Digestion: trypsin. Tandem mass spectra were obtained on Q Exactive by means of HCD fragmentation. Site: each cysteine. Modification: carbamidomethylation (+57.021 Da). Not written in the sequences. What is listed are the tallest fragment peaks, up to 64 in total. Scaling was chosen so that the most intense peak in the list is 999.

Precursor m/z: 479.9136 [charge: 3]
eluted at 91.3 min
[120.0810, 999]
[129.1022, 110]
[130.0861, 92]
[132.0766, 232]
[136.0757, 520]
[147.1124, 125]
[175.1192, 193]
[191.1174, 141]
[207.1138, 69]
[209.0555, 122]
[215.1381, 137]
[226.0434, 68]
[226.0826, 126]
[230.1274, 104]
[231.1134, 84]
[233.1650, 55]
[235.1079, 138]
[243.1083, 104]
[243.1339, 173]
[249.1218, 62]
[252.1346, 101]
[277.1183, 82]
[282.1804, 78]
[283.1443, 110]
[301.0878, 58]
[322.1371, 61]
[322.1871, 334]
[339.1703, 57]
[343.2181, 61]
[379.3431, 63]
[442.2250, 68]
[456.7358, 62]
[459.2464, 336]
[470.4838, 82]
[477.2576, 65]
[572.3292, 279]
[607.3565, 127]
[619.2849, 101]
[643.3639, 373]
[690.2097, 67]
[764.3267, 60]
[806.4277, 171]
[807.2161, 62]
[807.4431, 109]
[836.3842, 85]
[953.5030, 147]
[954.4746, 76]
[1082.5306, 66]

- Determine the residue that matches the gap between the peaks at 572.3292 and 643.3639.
  Observed 71.0347, residue mass 71.0371, matched to alanine (A).

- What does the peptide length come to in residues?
  The peptide has 11 residues.

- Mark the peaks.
  175.1192,y1
322.1871,y2
459.2464,y3
230.1274,y3^2
572.3292,y4
643.3639,y5
806.4277,y6
953.5030,y7
477.2576,y7^2
1082.5306,y8
243.1083,b2
442.2250,y3-NH3
226.0826,b2-NH3
339.1703,b3-NH3
207.1138,internal-YA-CO
215.1381,internal-LE-CO
235.1079,internal-YA
243.1339,internal-LE
249.1218,internal-EF-CO
277.1183,internal-EF
120.0810,immonium F
136.0757,immonium Y

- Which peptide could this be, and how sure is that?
  NQLEFYALHFR [0.99]

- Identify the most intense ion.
  m/z 120.0810 = immonium F; the immonium ion of phenylalanine.